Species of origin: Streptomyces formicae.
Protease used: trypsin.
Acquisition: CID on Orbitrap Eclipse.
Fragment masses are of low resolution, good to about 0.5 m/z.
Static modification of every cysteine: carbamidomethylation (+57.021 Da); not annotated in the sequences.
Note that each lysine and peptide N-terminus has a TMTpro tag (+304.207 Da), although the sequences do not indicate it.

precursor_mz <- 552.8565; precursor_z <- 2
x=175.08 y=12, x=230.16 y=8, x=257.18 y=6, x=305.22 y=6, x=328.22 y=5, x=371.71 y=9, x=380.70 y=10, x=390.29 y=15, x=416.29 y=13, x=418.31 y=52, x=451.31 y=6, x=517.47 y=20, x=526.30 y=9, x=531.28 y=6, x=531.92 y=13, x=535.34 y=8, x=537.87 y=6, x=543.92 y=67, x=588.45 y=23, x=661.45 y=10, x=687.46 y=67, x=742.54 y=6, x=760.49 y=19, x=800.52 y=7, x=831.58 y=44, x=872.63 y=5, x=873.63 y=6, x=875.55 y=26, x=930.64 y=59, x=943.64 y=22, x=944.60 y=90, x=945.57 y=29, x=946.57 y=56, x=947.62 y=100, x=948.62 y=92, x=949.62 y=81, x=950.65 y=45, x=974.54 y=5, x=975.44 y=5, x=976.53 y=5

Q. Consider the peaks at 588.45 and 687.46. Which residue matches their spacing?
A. Gap: 99.01 | Match: valine (V) | Residue mass: 99.07

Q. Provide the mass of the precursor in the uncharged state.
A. A neutral mass of 1103.698 Da follows from (m/z − 1.00728) × 2.

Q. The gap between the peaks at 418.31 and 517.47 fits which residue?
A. A gap of 99.16 fits valine (V), residue mass 99.07.

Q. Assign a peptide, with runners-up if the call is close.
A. IVGSVAVR (99%)

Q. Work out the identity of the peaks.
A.
- 175.08: y1+
- 328.22: y3-NH3+
- 390.29: a1+
- 418.31: b1+
- 517.47: b2+
- 531.28: y5+
- 543.92: precursor-H2O++
- 588.45: y6+
- 661.45: b4+
- 687.46: y7+
- 742.54: b5-H2O+
- 760.49: b5+
- 831.58: b6+
- 930.64: b7+